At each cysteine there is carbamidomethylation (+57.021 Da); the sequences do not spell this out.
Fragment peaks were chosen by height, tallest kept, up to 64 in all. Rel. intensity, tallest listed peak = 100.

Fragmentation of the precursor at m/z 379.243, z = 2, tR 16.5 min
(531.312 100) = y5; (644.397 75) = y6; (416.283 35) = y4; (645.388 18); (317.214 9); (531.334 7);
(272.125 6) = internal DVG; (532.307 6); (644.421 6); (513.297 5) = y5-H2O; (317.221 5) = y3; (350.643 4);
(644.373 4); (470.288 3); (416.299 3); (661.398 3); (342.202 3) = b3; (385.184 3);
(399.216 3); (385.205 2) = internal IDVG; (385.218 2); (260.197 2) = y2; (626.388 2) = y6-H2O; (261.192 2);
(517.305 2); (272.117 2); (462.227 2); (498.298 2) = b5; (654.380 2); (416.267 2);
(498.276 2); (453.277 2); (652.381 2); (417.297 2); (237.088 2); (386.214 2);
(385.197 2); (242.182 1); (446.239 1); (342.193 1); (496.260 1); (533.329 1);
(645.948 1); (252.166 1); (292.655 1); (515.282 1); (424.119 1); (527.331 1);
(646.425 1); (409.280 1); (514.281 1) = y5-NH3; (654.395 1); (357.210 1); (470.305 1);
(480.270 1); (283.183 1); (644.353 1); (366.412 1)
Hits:
1) IIDVGLK [secure, 98%]
Modified residues: none | Molecular formula: C35H64N8O10 | Theoretical neutral mass: 756.4745 Da | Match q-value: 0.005 | Measured neutral mass: 756.471 Da | Specificity: one end was not made by the enzyme | Order not shown by the fragments: L6-K7

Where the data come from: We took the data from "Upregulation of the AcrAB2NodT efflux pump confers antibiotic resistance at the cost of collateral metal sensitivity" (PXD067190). The sample analysed here came from Caulobacter vibrioides. Conditions of this sample: material: whole cells (total protein fraction). Enzyme used for proteolysis: trypsin. Measurements were performed with timsTOF Pro as the instrument.